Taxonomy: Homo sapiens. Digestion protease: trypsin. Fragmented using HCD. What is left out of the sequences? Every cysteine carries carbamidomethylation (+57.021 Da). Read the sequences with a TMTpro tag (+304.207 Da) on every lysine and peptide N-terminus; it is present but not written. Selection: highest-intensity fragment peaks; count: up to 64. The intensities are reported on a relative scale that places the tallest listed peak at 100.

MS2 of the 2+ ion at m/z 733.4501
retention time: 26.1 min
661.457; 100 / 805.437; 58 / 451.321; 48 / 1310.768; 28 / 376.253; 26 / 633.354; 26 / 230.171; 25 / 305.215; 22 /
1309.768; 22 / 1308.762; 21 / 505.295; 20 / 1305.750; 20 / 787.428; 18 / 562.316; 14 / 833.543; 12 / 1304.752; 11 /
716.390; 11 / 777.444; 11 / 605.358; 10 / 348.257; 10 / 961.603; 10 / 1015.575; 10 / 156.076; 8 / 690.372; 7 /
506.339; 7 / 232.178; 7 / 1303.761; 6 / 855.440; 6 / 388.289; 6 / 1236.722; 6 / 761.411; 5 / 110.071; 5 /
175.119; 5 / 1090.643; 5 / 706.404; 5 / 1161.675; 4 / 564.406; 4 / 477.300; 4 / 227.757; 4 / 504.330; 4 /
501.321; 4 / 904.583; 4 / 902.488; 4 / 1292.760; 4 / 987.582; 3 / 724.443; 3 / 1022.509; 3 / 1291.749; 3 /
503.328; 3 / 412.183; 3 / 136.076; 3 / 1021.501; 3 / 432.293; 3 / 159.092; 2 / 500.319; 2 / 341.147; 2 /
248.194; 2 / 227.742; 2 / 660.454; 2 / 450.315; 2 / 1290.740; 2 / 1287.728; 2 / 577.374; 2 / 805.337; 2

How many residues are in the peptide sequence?
Length: 9 residues.

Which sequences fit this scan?
- AEGATAPIK (near certain, 99%)

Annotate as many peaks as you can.
305.215 (whole tag), 348.257 (a1), 376.253 (b1), 451.321 (y1), 477.300 (a2), 505.295 (b2), 562.316 (b3), 564.406 (y2), 605.358 (a4), 633.354 (b4), 661.457 (y3), 716.390 (b5-H2O), 724.443 (parent-H2O^2), 777.444 (a6), 787.428 (b6-H2O), 805.437 (b6), 833.543 (y5), 902.488 (b7), 904.583 (y6), 961.603 (y7), 987.582 (a8), 1015.575 (b8), 1090.643 (y8)

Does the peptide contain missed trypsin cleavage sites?
Count: 0.

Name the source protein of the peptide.
Polypeptide N-acetylgalactosaminyltransferase 11 (GALNT11, Q8NCW6), residues 313 to 321.

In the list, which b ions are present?
b1, b2, b3, b4, b6, b7 and b8.